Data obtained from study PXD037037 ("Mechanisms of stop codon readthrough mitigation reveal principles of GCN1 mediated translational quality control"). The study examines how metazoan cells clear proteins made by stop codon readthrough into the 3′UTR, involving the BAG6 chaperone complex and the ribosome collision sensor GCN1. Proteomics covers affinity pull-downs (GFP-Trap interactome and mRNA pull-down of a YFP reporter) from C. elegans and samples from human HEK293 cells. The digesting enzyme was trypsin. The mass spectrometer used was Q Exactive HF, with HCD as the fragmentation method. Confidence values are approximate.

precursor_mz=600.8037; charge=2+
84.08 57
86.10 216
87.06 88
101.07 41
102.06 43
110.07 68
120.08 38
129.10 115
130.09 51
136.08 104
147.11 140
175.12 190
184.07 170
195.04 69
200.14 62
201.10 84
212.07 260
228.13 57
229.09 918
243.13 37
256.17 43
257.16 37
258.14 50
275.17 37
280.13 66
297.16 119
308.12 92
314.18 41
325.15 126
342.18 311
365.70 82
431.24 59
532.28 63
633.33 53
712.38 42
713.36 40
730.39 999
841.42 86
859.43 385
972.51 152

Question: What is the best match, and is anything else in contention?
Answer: NNIEPTTGAQR - 0.99

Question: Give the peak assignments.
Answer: 175.12 (y1), 431.24 (y4), 532.28 (y5), 633.33 (y6), 730.39 (y7), 365.70 (y7 2+), 859.43 (y8), 972.51 (y9), 229.09 (b2), 342.18 (b3), 712.38 (y7-H2O), 713.36 (y7-NH3), 841.42 (y8-H2O), 212.07 (b2-NH3), 325.15 (b3-NH3), 87.06 (a1), 201.10 (a2), 314.18 (a3), 200.14 (NI-CO internal), 228.13 (NI internal), 243.13 (IE internal), 86.10 (imm(L/I)), 101.07 (imm(Q)), 102.06 (imm(E))